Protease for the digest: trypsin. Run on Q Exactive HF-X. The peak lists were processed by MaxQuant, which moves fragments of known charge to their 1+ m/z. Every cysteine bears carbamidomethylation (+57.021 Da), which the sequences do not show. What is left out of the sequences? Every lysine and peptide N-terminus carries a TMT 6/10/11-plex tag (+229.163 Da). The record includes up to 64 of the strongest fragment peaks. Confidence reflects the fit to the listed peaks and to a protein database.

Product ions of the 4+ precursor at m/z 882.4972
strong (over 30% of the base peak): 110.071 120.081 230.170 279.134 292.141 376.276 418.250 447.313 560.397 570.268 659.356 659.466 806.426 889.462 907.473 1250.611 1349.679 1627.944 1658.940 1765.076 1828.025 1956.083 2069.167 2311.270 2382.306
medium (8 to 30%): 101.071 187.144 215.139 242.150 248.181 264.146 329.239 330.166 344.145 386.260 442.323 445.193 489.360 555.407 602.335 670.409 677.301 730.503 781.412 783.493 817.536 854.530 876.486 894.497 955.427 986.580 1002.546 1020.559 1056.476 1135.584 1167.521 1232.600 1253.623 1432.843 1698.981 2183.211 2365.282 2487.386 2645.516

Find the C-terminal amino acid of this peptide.
Lysine, written K.

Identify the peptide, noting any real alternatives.
  QAQILASEAEKAEQINQAAGEASAVLAK [99%]

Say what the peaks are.
imm. Q at 101.071; tag ion at 230.170; y1 at 376.276; y2 at 447.313; y3 at 560.397; y4 at 659.466; b4 at 670.409; y5 at 730.503; b5 at 783.493; y6 at 817.536; b6 at 854.530; b11 at 1627.944; b12 at 1698.981; b13 at 1828.025; b14 at 1956.083; b15 at 2069.167; b16 at 2183.211; b17 at 2311.270; b18-NH3 at 2365.282; b18 at 2382.306

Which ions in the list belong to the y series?
y1, y2, y3, y4, y5 and y6.